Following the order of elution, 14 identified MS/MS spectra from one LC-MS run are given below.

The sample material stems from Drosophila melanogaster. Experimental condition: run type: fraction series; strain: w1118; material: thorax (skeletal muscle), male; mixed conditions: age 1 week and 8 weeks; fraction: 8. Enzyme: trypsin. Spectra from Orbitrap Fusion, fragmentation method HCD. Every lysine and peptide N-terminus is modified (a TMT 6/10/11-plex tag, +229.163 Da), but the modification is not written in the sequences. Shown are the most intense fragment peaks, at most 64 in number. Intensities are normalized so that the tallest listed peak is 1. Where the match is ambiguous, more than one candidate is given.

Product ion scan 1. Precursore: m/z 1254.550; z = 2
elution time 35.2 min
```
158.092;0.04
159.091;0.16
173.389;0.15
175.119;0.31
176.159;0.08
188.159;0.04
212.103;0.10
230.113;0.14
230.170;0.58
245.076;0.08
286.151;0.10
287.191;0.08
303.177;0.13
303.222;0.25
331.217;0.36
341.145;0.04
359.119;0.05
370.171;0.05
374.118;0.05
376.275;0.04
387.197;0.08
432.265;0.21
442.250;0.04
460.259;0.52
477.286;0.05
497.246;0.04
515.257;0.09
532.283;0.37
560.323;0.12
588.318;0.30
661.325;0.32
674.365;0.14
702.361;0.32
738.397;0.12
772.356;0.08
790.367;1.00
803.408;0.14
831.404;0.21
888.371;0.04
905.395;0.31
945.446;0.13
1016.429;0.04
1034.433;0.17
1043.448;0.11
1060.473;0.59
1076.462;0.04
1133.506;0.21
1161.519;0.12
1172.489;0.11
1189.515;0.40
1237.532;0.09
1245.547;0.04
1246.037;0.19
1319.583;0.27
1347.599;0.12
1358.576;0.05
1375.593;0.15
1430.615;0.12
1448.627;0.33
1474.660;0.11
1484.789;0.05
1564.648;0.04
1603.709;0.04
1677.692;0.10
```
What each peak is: y1 = 175.12, y2 = 303.18, y4 = 532.28, y5 = 661.33, y6 = 790.37, y7 = 905.40, y8 = 1034.43, y9 = 1133.51, y10 = 1319.58, y11 = 1448.63, y13 = 1677.69, b1 = 331.22, b2 = 460.26, b3 = 588.32, b4 = 702.36, b5 = 831.40, b6 = 945.45, b7 = 1060.47, b8 = 1189.52, b9 = 1375.59, b10 = 1474.66, b11 = 1603.71, y1-NH3 = 158.09, y2-NH3 = 286.15, y3-NH3 = 387.20, y4-NH3 = 515.26, y6-H2O = 772.36, y7-NH3 = 888.37, y8-H2O = 1016.43, y11-H2O = 1430.62, b2-H2O = 442.25, b7-NH3 = 1043.45, b8-NH3 = 1172.49, b9-NH3 = 1358.58, a1 = 303.22, a2 = 432.27, a3 = 560.32, a4 = 674.37, a5 = 803.41, a8 = 1161.52, a9 = 1347.60, p-H2O^2 = 1245.55, p-NH3^2 = 1246.04, internal QT-H2O = 212.10, internal QT = 230.11, internal DE = 245.08, internal END = 359.12, internal EDE = 374.12, imm. W = 159.09, cleaved tag = 230.17
Rank 1: TEQNENDEWVEDEEQTQR
Probability: 99%
Other contenders: none close
Calculated mass: 2507.0887 Da
Bonds covered: 16 of 17

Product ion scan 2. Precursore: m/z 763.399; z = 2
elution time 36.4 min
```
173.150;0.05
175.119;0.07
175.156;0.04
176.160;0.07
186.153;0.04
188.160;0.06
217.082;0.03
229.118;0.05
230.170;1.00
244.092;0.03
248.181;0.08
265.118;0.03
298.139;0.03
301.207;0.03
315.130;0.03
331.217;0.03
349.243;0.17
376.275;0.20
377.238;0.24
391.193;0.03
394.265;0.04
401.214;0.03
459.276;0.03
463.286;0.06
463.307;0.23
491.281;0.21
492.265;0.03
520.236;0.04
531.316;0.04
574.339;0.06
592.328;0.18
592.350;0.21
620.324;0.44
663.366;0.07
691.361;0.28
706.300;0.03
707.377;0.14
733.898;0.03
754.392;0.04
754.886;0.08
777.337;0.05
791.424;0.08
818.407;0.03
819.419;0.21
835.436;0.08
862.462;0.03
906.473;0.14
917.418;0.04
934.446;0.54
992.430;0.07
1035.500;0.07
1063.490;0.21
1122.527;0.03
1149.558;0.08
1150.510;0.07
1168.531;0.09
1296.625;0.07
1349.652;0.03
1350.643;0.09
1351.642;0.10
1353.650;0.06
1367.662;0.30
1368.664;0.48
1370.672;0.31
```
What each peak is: y1 = 376.28, y2 = 463.31, y3 = 592.35, y4 = 707.38, y5 = 835.44, y6 = 906.47, y8 = 1149.56, b1 = 377.24, b2 = 491.28, b3 = 620.32, b4 = 691.36, b5 = 819.42, b6 = 934.45, b7 = 1063.49, b8 = 1150.51, y3-H2O = 574.34, y5-NH3 = 818.41, b6-NH3 = 917.42, a1 = 349.24, a2 = 463.29, a3 = 592.33, a4 = 663.37, a5 = 791.42, a7 = 1035.50, a8 = 1122.53, p-H2O^2 = 754.39, p-NH3^2 = 754.89, internal ES = 217.08, internal NE = 244.09, internal NEA = 315.13, cleaved tag = 230.17
Rank 1: FNEAQDESK
Probability: 99%
Other contenders: none close
Calculated mass: 1524.7826 Da
Bonds covered: 8 of 8

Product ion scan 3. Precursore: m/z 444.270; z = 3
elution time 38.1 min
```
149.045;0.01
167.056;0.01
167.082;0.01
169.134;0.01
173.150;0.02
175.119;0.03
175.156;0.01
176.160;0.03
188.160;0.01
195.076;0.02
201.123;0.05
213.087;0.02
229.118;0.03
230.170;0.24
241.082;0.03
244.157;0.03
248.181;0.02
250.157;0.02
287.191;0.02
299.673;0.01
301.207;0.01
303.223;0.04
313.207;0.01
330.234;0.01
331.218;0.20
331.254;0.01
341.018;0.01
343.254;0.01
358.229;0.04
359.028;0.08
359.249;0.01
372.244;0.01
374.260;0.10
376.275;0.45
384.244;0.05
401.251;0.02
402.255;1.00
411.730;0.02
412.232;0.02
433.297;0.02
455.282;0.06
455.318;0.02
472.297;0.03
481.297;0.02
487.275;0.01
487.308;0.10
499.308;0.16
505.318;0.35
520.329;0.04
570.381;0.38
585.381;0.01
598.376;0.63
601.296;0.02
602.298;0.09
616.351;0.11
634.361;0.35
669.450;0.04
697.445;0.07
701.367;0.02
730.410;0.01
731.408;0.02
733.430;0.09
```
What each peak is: y1 = 376.28, y2 = 505.32, y3 = 634.36, y4 = 733.43, b1 = 331.22, b2 = 402.26, b3 = 499.31, b4 = 598.38, b5 = 697.45, y1-NH3 = 359.25, y2-H2O = 487.31, y2-H2O^2 = 244.16, y3-H2O = 616.35, b2-H2O = 384.24, b3-H2O = 481.30, a1 = 303.22, a2 = 374.26, a4 = 570.38, a5 = 669.45, internal VE-CO = 201.12, internal VE = 229.12, cleaved tag = 230.17
Rank 1: TAPVVEEK
Probability: 99%
Other contenders: none close
Calculated mass: 1329.7910 Da
Bonds covered: 7 of 7

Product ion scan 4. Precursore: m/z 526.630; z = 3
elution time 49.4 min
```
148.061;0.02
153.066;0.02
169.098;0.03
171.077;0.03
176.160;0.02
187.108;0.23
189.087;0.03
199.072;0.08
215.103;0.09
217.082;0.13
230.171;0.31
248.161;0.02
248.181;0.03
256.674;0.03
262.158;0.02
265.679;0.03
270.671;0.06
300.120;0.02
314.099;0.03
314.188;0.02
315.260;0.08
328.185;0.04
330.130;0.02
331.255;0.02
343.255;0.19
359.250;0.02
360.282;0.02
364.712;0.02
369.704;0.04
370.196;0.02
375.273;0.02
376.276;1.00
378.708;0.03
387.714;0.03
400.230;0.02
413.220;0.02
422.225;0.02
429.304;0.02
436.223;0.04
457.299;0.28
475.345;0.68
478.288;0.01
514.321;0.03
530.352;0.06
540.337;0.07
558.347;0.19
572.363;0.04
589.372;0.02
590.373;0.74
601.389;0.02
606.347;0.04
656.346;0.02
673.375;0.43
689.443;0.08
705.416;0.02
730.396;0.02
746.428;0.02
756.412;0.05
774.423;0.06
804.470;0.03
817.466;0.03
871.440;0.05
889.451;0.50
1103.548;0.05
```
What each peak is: y1 = 376.28, y2 = 475.35, y3 = 590.37, y4 = 689.44, y5 = 804.47, b1 = 343.26, b2 = 457.30, b3 = 558.35, b4 = 673.38, b5 = 774.42, b6 = 889.45, b8 = 1103.55, y1-NH3 = 359.25, y3-H2O = 572.36, b3-H2O = 540.34, b4-NH3 = 656.35, b5-H2O = 756.41, b6-H2O = 871.44, a1 = 315.26, a2 = 429.30, a3 = 530.35, a5 = 746.43, internal DV-CO = 187.11, internal TD-CO = 189.09, internal TD-H2O = 199.07, internal DV = 215.10, internal TD = 217.08, internal DVD = 330.13, cleaved tag = 230.17
Rank 1: LNTDTDVDVK
Probability: 99%
Other contenders: none close
Calculated mass: 1576.8714 Da
Bonds covered: 9 of 9

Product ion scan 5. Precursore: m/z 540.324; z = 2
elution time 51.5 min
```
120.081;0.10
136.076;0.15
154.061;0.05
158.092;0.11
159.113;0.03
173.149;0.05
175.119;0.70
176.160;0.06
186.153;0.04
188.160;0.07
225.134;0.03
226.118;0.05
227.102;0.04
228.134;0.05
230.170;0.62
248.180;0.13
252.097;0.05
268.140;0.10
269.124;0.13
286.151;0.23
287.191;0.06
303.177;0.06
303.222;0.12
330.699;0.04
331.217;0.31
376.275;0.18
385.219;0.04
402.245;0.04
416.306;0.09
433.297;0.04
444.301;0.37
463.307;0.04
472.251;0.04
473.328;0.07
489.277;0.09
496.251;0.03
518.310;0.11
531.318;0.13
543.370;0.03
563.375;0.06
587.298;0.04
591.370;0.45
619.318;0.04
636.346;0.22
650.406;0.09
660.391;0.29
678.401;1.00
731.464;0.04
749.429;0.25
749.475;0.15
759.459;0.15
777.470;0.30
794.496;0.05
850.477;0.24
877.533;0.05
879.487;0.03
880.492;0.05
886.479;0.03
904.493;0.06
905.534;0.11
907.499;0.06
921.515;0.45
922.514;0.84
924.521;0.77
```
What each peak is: y1 = 175.12, y2 = 303.18, y3 = 402.25, y4 = 489.28, y5 = 636.35, y6 = 749.43, b1 = 331.22, b2 = 444.30, b3 = 591.37, b4 = 678.40, b5 = 777.47, b6 = 905.53, y1-NH3 = 158.09, y2-NH3 = 286.15, y3-NH3 = 385.22, y4-NH3 = 472.25, y5-NH3 = 619.32, b4-H2O = 660.39, b5-H2O = 759.46, a1 = 303.22, a2 = 416.31, a3 = 563.38, a4 = 650.41, a5 = 749.48, a6 = 877.53, p-H2O^2 = 531.32, internal VQ = 228.13, imm. F = 120.08, cleaved tag = 230.17
Rank 1: TIFSVQR
Probability: 99%
Other contenders: none close
Calculated mass: 1078.6338 Da
Bonds covered: 6 of 6

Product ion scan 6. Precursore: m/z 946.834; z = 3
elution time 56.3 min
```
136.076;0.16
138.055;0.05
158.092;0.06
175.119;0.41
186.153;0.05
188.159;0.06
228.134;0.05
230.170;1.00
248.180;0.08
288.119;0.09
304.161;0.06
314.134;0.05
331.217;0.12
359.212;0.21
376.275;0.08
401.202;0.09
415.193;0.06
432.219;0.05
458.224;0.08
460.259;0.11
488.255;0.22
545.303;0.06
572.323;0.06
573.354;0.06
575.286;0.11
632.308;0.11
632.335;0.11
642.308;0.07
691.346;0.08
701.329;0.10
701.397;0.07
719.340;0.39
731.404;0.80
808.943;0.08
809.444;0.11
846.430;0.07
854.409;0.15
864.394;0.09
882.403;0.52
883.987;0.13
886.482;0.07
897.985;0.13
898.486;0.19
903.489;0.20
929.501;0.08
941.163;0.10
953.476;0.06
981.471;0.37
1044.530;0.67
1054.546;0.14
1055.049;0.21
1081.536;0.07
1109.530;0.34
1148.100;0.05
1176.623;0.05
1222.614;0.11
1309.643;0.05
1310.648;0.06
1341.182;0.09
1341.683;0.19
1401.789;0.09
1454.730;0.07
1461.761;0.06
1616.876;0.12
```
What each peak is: y1 = 175.12, y2 = 304.16, y3 = 432.22, y4 = 545.30, y5 = 632.34, y6 = 731.40, y7 = 846.43, y9 = 1044.53, y10 = 1401.79, y10^2 = 701.40, y12 = 1616.88, y12^2 = 808.94, b1 = 359.21, b2 = 488.26, b3 = 575.29, b4 = 632.31, b5 = 719.34, b6 = 882.40, b7 = 981.47, b8 = 1109.53, b9 = 1222.61, b10 = 1309.64, b12^2 = 897.99, b15^2 = 1054.55, y1-NH3 = 158.09, y3-NH3 = 415.19, b5-H2O = 701.33, b6-H2O = 864.39, a1 = 331.22, a2 = 460.26, a5 = 691.35, a6 = 854.41, a7 = 953.48, a8 = 1081.54, p-NH3^3 = 941.16, internal VQ = 228.13, internal PTD = 314.13, internal SLQE = 458.22, internal SQK = 573.35, imm. Y = 136.08, cleaved tag = 230.17, y12^2 isotope = 809.44, b12^2 isotope = 898.49, b15^2 isotope = 1055.05, b10 isotope = 1310.65
Rank 1: EESGSYVQISQKPTDVSLQER
Probability: 99%
Other contenders: none close
Calculated mass: 2837.4813 Da
Bonds covered: 19 of 20

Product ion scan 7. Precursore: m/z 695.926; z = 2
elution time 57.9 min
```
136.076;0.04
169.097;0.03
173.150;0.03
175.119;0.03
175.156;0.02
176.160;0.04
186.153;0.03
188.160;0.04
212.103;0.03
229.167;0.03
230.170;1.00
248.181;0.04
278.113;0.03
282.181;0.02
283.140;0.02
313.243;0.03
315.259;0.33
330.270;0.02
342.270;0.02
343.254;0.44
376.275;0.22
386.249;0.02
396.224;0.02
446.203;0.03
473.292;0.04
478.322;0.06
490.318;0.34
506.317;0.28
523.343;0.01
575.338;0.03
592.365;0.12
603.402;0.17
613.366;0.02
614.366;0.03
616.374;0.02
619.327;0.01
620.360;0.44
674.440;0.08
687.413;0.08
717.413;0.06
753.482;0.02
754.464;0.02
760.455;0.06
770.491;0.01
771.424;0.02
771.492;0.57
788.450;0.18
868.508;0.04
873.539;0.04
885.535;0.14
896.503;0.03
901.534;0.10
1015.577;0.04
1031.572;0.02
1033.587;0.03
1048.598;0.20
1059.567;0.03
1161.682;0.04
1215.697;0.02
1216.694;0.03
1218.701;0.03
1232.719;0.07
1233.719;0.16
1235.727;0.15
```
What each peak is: y1 = 376.28, y2 = 490.32, y3 = 603.40, y4 = 674.44, y5 = 771.49, y5^2 = 386.25, y6 = 885.54, y7 = 1048.60, b1 = 343.25, b2 = 506.32, b3 = 620.36, b4 = 717.41, b5 = 788.45, b6 = 901.53, b7 = 1015.58, y2-NH3 = 473.29, y5-NH3 = 754.46, y6-NH3 = 868.51, y7-NH3 = 1031.57, b5-NH3 = 771.42, a1 = 315.26, a2 = 478.32, a3 = 592.37, a5 = 760.46, a6 = 873.54, p-NH3^2 = 687.41, internal PA = 169.10, internal NP = 212.10, internal YN = 278.11, internal PAI = 282.18, internal NPA = 283.14, internal NPAI = 396.22, internal YNPA = 446.20, imm. Y = 136.08, cleaved tag = 230.17
Rank 1: IYNPAINK
Probability: 99%
Other contenders: none close
Calculated mass: 1389.8386 Da
Bonds covered: 7 of 7

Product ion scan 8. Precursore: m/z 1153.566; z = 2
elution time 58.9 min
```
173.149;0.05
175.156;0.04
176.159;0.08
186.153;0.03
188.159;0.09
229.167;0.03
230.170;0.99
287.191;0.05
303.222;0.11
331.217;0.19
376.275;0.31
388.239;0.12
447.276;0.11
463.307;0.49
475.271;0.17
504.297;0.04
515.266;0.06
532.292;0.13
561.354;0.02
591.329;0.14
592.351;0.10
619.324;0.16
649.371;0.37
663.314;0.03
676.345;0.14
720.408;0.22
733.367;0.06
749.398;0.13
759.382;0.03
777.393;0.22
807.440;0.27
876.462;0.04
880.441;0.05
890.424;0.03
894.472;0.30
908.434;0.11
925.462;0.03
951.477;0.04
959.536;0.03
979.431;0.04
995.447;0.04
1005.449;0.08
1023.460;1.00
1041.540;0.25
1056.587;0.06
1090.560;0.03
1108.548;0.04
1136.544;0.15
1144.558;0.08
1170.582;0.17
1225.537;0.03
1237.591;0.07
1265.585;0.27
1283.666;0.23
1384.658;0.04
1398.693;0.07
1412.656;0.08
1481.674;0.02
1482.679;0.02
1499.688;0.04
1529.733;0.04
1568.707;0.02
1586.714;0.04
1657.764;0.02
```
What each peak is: y1 = 376.28, y2 = 463.31, y3 = 592.35, y4 = 649.37, y5 = 720.41, y6 = 807.44, y7 = 894.47, y8 = 1041.54, y9 = 1170.58, y10 = 1283.67, y11 = 1398.69, y12 = 1529.73, b1 = 331.22, b2 = 388.24, b3 = 475.27, b4 = 532.29, b5 = 619.32, b6 = 676.35, b7 = 777.39, b8 = 908.43, b9 = 1023.46, b10 = 1136.54, b11 = 1265.59, b12 = 1412.66, b13 = 1499.69, b14 = 1586.71, b15 = 1657.76, y7-H2O = 876.46, b7-H2O = 759.38, b8-H2O = 890.42, b9-H2O = 1005.45, b13-H2O = 1481.67, b14-H2O = 1568.71, a1 = 303.22, a3 = 447.28, a4 = 504.30, a5 = 591.33, a7 = 749.40, a8 = 880.44, a10 = 1108.55, a11 = 1237.59, a12 = 1384.66, p-H2O^2 = 1144.56, cleaved tag = 230.17, b13-H2O isotope = 1482.68
Rank 1: TGSGSGTMDIEFSSAGESK
Probability: 99%
Other contenders: none close
Calculated mass: 2305.1150 Da
Bonds covered: 18 of 18

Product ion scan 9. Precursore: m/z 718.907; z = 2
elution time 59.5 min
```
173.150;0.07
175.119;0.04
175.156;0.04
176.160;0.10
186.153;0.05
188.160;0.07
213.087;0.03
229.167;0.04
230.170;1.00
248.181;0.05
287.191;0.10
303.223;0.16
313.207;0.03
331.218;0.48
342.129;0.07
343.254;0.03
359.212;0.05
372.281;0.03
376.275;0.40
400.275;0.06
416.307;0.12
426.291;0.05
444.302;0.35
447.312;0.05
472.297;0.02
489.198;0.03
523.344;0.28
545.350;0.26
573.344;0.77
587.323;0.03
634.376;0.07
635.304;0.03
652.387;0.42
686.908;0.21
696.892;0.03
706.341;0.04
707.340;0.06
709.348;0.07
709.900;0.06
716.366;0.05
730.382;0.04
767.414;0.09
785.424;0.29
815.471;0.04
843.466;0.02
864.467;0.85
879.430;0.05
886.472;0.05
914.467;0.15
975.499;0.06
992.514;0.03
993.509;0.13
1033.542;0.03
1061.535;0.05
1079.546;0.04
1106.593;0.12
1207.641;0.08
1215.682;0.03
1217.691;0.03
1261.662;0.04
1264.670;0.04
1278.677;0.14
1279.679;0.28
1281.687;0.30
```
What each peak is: y1 = 376.28, y2 = 523.34, y3 = 652.39, y4 = 767.41, y5 = 864.47, y6 = 993.51, y7 = 1106.59, b1 = 331.22, b2 = 444.30, b3 = 573.34, b5 = 785.42, b6 = 914.47, b7 = 1061.54, y3-H2O = 634.38, y6-H2O = 975.50, b2-H2O = 426.29, a1 = 303.22, a2 = 416.31, a3 = 545.35, a6 = 886.47, a7 = 1033.54, p-H2O^2 = 709.90, internal PD = 213.09, internal EPD = 342.13, internal PDEF = 489.20, cleaved tag = 230.17
Rank 1: TLEPDEFK
Probability: 99%
Other contenders: none close
Calculated mass: 1435.7964 Da
Bonds covered: 7 of 7

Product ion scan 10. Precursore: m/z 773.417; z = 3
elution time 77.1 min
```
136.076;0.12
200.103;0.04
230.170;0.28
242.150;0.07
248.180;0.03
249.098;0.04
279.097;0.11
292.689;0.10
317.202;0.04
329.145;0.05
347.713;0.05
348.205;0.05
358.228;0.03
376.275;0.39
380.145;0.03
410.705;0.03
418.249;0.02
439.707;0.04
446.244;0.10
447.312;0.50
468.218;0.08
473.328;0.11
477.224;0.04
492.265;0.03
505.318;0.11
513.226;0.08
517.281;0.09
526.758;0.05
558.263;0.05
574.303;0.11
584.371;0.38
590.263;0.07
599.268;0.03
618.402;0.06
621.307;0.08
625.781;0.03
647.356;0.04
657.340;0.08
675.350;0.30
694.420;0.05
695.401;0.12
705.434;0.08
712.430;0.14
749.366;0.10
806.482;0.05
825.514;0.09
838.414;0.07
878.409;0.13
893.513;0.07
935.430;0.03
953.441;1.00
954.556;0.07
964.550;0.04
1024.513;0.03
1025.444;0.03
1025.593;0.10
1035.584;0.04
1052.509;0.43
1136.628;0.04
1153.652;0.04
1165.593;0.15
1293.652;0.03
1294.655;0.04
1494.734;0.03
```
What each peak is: y1 = 376.28, y2 = 447.31, y3 = 584.37, y3^2 = 292.69, y4 = 712.43, y5 = 825.51, y6 = 954.56, y7 = 1025.59, y8 = 1153.65, b1 = 317.20, b2 = 446.24, b3 = 517.28, b4 = 574.30, b5 = 675.35, b6 = 838.41, b7 = 953.44, b8 = 1052.51, b9 = 1165.59, b10 = 1293.65, y4-H2O = 694.42, y4-NH3 = 695.40, y4-NH3^2 = 348.21, y8-NH3 = 1136.63, b5-H2O = 657.34, b7-H2O = 935.43, a2 = 418.25, a5 = 647.36, a8 = 1024.51, internal QA = 200.10, internal IQ = 242.15, internal YD = 279.10, internal QAE = 329.15, internal TYD = 380.15, imm. Y = 136.08, cleaved tag = 230.17, b10 isotope = 1294.66
Rank 1: SEAGTYDVIQAEIQHAK
Probability: 99%
Other contenders: none close
Calculated mass: 2317.2320 Da
Bonds covered: 16 of 16

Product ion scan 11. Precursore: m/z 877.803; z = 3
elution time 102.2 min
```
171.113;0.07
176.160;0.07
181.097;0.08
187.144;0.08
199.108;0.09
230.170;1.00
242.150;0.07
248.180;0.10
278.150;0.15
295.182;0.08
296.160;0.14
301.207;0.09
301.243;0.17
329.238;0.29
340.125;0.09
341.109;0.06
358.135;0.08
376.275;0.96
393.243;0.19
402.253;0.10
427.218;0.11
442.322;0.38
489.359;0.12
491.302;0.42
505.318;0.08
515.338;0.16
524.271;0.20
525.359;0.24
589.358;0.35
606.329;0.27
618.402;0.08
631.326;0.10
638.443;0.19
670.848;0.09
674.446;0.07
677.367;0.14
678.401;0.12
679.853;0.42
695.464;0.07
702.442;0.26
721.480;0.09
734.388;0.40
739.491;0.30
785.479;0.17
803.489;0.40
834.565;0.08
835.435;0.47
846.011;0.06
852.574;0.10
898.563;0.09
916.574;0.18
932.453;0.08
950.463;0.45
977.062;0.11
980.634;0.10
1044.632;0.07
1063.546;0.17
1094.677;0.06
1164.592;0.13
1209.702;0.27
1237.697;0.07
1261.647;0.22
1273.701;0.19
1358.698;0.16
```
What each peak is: y1 = 376.28, y2 = 491.30, y3 = 606.33, y4 = 677.37, y5 = 734.39, y6 = 835.44, y7 = 950.46, y8 = 1063.55, y9 = 1164.59, y10 = 1261.65, y10^2 = 631.33, y11 = 1358.70, y11^2 = 679.85, b1 = 329.24, b2 = 442.32, b3 = 589.36, b4 = 702.44, b5 = 803.49, b6 = 916.57, b7 = 1044.63, b9 = 1273.70, y7-H2O = 932.45, y11-H2O^2 = 670.85, b3-CH4SO = 525.36, b4-CH4SO = 638.44, b5-CH4SO = 739.49, b5-H2O = 785.48, b6-CH4SO = 852.57, b6-H2O = 898.56, b7-CH4SO = 980.63, b8-CH4SO = 1094.68, b9-CH4SO = 1209.70, a1 = 301.24, a4 = 674.45, internal PT-CO = 171.11, internal PT-H2O = 181.10, internal PT = 199.11, internal LQ = 242.15, internal PPT-H2O = 278.15, internal PPT = 296.16, internal QND = 358.14, internal PTLD = 427.22, internal PPTLD = 524.27, cleaved tag = 230.17
Rank 1: VLM(ox)LTLQNDPPTLDTGADDK
Probability: 99%
Other contenders: none close
Calculated mass: 2630.3879 Da
Bonds covered: 18 of 19

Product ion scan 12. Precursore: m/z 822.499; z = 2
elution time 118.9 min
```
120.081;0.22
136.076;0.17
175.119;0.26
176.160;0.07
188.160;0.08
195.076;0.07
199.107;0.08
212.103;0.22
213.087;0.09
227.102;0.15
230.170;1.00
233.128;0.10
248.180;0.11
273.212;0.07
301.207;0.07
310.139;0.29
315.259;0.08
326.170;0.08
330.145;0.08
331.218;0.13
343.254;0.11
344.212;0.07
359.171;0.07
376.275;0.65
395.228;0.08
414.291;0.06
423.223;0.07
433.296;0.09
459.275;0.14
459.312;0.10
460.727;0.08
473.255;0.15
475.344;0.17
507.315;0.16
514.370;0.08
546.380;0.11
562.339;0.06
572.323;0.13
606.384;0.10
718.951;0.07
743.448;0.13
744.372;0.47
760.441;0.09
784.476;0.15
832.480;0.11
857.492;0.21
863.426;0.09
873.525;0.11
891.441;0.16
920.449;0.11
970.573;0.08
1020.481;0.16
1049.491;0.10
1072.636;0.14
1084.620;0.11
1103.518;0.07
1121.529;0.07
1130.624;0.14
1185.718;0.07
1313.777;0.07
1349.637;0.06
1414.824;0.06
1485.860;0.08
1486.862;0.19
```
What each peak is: y1 = 175.12, y4 = 514.37, y9 = 1072.64, y10 = 1185.72, y11 = 1313.78, b1 = 331.22, b2 = 459.28, b5 = 760.44, b6 = 873.53, b8 = 1130.62, cleaved tag = 230.17
Rank 1: TQISTLQELLLR
Probability: 90%
Other contenders: none close
Calculated mass: 1642.9821 Da
Bonds covered: 7 of 11

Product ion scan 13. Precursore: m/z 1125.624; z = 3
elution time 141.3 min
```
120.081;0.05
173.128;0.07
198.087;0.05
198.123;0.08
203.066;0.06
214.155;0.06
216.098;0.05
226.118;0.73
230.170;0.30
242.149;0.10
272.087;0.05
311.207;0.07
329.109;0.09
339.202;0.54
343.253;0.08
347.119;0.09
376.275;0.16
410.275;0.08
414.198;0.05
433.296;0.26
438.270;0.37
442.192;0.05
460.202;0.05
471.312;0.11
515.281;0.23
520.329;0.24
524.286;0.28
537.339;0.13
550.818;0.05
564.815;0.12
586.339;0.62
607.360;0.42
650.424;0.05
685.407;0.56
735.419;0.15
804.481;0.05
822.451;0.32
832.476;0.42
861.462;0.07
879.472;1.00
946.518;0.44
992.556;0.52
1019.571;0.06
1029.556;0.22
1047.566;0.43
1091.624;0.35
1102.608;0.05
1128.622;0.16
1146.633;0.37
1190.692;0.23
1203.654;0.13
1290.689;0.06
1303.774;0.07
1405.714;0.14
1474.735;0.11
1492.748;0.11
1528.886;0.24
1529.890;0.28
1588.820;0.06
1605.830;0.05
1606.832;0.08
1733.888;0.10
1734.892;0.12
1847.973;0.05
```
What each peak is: y1 = 376.28, y2 = 433.30, y3 = 520.33, y4 = 607.36, y5 = 735.42, y6 = 822.45, y7 = 879.47, y8 = 992.56, y9 = 1091.62, y10 = 1190.69, y11 = 1303.77, y13 = 1528.89, b1 = 343.25, b2 = 471.31, b3 = 586.34, b4 = 685.41, b5 = 832.48, b6 = 946.52, b7 = 1047.57, b8 = 1146.63, b9 = 1203.65, b10 = 1290.69, b11 = 1405.71, b12 = 1492.75, b13 = 1605.83, b14 = 1733.89, y7-H2O = 861.46, b7-H2O = 1029.56, b8-H2O = 1128.62, b12-H2O = 1474.74, a5 = 804.48, a7 = 1019.57, internal NT-H2O = 198.09, internal PQ-CO = 198.12, internal SD = 203.07, internal IQ-CO = 214.16, internal NT = 216.10, internal PQ = 226.12, internal IQ = 242.15, internal QLP = 339.20, internal GSDS = 347.12, internal PQIV = 438.27, internal PQIVV = 537.34, internal PQIVVL = 650.42, imm. F = 120.08, cleaved tag = 230.17, y13 isotope = 1529.89, b13 isotope = 1606.83, b14 isotope = 1734.89
Rank 1: LQDVFNTVGSDSIQLPQIVVLGSQSSGK
Probability: 99%
Other contenders: none close
Calculated mass: 3373.8499 Da
Bonds covered: 26 of 27

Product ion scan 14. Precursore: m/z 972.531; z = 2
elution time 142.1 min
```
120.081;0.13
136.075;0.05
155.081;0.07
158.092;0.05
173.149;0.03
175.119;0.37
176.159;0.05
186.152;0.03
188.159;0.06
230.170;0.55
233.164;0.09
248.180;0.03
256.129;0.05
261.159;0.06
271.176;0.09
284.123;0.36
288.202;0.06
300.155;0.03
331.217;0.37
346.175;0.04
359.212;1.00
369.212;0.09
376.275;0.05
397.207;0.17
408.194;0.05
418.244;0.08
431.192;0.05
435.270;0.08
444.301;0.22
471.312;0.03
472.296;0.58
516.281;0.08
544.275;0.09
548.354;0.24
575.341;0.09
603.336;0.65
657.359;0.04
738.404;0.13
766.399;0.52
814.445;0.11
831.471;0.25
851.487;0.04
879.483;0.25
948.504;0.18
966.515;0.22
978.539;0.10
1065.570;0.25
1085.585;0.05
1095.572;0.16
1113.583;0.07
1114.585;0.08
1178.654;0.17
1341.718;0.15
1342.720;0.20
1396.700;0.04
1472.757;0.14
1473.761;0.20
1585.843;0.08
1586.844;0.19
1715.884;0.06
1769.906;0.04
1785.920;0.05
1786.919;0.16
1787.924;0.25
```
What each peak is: y1 = 175.12, y2 = 288.20, y3 = 435.27, y4 = 548.35, y7 = 831.47, y8 = 978.54, y9 = 1065.57, y10 = 1178.65, y11 = 1341.72, y12 = 1472.76, y13 = 1585.84, b1 = 359.21, b2 = 472.30, b3 = 603.34, b4 = 766.40, b5 = 879.48, b6 = 966.52, b7 = 1113.58, b10 = 1396.70, y1-NH3 = 158.09, y2-NH3 = 271.18, y3-NH3 = 418.24, y7-NH3 = 814.45, b6-H2O = 948.50, b7-H2O = 1095.57, a1 = 331.22, a2 = 444.30, a3 = 575.34, a4 = 738.40, a5 = 851.49, a7 = 1085.59, internal PG = 155.08, internal IF-CO = 233.16, internal IF = 261.16, internal PGE = 284.12, internal GEI = 300.16, internal PGEI = 397.21, internal IMY = 408.19, internal FPGE = 431.19, internal PGEIF = 544.28, internal PGEIFL = 657.36, imm. F = 120.08, imm. Y = 136.08, cleaved tag = 230.17, b7 isotope = 1114.59, y11 isotope = 1342.72, y12 isotope = 1473.76
Rank 1: EIMYISFPGEIFLR
Probability: 99%
Other contenders: none close
Calculated mass: 1943.0429 Da
Bonds covered: 11 of 13